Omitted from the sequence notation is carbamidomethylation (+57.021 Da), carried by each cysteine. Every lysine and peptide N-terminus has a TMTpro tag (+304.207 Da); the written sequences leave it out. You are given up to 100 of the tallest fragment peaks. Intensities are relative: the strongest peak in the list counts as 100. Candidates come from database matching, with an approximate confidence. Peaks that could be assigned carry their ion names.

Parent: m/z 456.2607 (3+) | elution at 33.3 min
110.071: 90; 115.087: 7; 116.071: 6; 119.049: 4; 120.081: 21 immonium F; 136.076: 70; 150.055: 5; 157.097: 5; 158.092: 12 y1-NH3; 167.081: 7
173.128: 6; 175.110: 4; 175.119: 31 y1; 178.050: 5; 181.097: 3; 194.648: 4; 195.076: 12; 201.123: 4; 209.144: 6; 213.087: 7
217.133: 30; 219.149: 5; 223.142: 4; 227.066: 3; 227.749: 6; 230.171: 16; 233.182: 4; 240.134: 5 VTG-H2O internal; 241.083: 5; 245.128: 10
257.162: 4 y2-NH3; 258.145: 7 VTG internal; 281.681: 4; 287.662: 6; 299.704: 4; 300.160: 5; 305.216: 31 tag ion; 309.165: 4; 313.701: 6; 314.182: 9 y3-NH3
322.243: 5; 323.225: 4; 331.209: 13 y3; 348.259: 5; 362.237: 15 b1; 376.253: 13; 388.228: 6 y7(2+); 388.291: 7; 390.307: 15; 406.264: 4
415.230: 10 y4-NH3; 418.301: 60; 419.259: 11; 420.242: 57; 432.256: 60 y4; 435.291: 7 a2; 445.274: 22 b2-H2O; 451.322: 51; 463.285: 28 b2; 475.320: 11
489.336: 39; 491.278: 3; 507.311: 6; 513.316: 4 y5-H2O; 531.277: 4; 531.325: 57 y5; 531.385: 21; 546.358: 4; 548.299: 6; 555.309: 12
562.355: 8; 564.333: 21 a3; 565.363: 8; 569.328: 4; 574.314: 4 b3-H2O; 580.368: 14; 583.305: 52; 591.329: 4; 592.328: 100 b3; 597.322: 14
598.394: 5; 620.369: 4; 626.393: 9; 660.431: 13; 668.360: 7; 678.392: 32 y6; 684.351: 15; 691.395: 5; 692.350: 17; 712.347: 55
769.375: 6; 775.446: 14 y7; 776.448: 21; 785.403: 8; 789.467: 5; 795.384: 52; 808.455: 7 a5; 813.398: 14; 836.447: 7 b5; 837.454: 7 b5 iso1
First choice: GTEPFVTGVR
How sure: 0.99
Modified residues: only the fixed ones | Elemental formula: C55[13C]7H100N14[15N]2O18 | Monoisotopic mass: 1365.7577 Da | Share of listed intensity explained: 34% | Bonds covered: 8 of 9 | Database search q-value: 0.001 | Source protein: Protein transport protein Sec24C (SEC24C, P53992) | Measured neutral mass: 1365.760 Da | Order taken from the database: G8-V9

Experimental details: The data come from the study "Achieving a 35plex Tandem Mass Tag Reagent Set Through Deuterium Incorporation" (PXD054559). The biological source of the sample is Homo sapiens. Sample conditions: material: cells. Protease for the digest: trypsin. Fragmentation mode: HCD.